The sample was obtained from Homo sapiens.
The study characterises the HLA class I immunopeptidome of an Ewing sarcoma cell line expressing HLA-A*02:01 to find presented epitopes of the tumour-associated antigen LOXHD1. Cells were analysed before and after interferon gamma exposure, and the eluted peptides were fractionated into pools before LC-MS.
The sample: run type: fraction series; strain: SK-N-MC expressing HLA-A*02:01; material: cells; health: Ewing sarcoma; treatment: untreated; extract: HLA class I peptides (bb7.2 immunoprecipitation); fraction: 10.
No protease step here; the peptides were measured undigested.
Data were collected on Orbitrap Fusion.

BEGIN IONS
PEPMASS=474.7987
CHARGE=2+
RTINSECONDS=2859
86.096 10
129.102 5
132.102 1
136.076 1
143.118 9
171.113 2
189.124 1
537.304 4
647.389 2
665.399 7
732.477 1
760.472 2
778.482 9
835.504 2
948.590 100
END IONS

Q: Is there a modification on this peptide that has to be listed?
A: No reportable modification.

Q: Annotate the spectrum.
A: 132.102: y1 +L, 189.124: y2 +G, 537.304: y5 +KGY, 665.399: y6 +K, 778.482: y7 +L, 171.113: b2 +GL, 760.472: b7, 143.118: a2, 732.477: a7, 948.590: precursor, 86.096: L/I immonium, 136.076: Y immonium

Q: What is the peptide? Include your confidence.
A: GLLKKGYGL
Est. probability: 0.85
Other possibilities: GLLKKNYL (0.10)
More than one peptide fits the precursor and some of the fragments.

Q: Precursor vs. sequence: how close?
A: The error is +2.6 ppm, given a calculated m/z of 474.7975.

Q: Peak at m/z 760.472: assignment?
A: m/z 760.472 is b7: the first 7 residues (GLLKKGY), charge 1+.

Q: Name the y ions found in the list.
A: y1, y2, y5, y6 and y7.